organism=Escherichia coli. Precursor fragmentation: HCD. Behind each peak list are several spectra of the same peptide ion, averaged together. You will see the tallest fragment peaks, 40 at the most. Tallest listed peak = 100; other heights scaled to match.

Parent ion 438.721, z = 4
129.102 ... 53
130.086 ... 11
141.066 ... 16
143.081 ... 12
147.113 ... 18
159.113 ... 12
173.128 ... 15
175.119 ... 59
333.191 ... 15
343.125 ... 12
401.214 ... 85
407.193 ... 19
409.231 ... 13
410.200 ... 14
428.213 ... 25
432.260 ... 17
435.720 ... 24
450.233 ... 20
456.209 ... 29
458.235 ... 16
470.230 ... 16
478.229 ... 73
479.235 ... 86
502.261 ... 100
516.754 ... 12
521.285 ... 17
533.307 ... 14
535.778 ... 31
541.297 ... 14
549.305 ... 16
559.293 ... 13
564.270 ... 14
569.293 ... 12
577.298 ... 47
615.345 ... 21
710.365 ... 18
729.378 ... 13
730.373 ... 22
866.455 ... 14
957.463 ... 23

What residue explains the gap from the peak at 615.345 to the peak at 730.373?
The spacing comes out at 115.028. That corresponds to aspartate (D), residue mass 115.027.

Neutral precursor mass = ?
First m/z − 1.00728, then × 4: 1750.855 Da.

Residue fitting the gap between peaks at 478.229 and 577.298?
Spacing 99.069 -> valine (V), residue mass 99.068.

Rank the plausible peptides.
KYDAVISGM[Carbamidomethyl]DITPER (secure, 98%)

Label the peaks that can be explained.
y1 (175.119), y3 (401.214), b3 (407.193), a4 (450.233), b4 (478.229), y4 (502.261), a5 (549.305), b5-H2O (559.293), b5 (577.298), y5 (615.345), y6 (730.373)